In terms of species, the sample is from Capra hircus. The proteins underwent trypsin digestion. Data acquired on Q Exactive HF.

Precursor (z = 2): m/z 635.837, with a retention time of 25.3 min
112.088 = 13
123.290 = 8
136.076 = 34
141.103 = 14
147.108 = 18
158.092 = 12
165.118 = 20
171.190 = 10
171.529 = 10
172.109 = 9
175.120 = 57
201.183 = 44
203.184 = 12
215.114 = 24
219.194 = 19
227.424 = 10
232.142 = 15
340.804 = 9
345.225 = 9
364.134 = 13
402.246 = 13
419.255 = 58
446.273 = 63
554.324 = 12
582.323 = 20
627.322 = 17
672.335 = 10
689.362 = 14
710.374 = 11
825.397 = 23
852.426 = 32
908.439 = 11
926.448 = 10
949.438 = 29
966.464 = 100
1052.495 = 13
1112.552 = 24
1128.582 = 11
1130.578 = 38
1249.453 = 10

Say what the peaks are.
175.12 y1
232.14 y2
345.23 y3
446.27 y4
689.36 y6
852.43 y7
419.26 b1
582.32 b2
710.37 b3
825.40 b4
926.45 b5
158.09 y1-NH3
215.11 y2-NH3
672.34 y6-NH3
908.44 b5-H2O
554.32 a2
627.32 parent-NH3²⁺
112.09 imm R-NH3
136.08 imm Y

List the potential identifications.
(+304.21)-NYQDTIGR
Probability correct: 0.99

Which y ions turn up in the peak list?
y1, y2, y3, y4, y6 and y7.

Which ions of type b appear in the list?
b1, b2, b3, b4 and b5.

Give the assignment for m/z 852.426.
mz=852.426; ion=y7; description=the last 7 residues (YQDTIGR), charge 1+